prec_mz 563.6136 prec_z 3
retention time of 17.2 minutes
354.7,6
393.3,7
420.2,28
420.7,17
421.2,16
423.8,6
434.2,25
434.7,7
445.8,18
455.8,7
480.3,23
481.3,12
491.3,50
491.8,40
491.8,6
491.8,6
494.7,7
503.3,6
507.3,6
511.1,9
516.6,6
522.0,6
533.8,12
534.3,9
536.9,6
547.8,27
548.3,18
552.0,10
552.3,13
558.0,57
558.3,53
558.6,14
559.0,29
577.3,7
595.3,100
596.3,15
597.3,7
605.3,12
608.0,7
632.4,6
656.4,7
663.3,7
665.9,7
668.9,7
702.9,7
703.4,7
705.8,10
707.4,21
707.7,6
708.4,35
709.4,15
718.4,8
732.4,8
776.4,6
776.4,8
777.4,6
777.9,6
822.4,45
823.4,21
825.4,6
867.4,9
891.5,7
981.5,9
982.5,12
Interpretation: HRVIGSGC[+57.0215]NLDSARF, probability 0.99
Modifications: carbamidomethylation on C8
Monoisotopic mass: 1687.8213 Da
Explained intensity: 50%
Bonds covered: 6 of 14
Protein: L-lactate dehydrogenase B chain (LDHB, P07195)
Location: 157-171
Observed mass: 1687.819 Da
Peak assignments: 480.3 (y_4), 595.3 (y_5), 708.4 (y_6), 822.4 (y_7), 982.5 (y_8), 776.4 (y_14 2+), 707.4 (b_7), 867.4 (b_8), 434.2 (b_8 2+), 981.5 (b_9), 491.3 (b_9 2+), 547.8 (b_10 2+), 605.3 (b_11 2+), 577.3 (y_5-H2O), 632.4 (b_6-H2O), 558.0 (prec-H2O 3+), 596.3 (y_5 isotope), 709.4 (y_6 isotope), 823.4 (y_7 isotope)

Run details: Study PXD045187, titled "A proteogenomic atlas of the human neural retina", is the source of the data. The sample originates from Homo sapiens. Proteogenomic atlas of the healthy human neural retina, combining long-read RNA sequencing, whole-genome sequencing and shotgun proteomics to find novel transcript and protein isoforms. Neural retina from three donors without visual impairment was digested with several proteases to maximise coverage and searched against a custom database of predicted novel open reading frames. The sample: material: neural retina; clinical group: healthy (no visual impairment). For digestion, chymotrypsin was used. Instrument for these spectra: timsTOF Pro 2. Fragment masses are of low resolution, good to about 0.5 m/z.